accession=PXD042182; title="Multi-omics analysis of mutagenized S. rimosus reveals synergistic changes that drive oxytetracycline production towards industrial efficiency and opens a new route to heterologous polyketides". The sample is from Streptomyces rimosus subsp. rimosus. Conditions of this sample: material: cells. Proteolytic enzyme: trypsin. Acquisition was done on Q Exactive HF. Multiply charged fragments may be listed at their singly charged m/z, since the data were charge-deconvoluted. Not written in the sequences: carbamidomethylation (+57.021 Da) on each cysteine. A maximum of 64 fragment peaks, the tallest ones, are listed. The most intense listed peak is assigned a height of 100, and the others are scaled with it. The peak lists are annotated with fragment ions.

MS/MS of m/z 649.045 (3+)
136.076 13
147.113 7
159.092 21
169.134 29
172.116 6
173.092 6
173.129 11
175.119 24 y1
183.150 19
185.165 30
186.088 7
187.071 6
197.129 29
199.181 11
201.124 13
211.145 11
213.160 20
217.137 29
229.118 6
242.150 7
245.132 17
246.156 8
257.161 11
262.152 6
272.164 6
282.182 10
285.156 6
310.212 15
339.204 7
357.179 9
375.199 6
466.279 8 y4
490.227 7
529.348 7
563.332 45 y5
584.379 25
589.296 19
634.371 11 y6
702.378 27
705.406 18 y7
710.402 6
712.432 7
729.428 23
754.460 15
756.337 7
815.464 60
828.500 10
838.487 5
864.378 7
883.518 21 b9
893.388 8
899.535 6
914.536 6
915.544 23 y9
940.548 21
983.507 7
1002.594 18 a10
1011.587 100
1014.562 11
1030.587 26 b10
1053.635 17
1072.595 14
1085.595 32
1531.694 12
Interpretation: ALRPGGIFAFPIAAPPPPR (prob. 90%)
Modifications: none; Calculated mass: 1944.1098 Da; Intensity explained: 19%; Cleavages seen: 7 of 18; From protein: Ubiquinone/menaquinone biosynthesis methyltransferase (SRIMR7_20290, A0ABY3Z2Y8); Species: Streptomyces rimosus; Precursor neutral mass: 1944.113 Da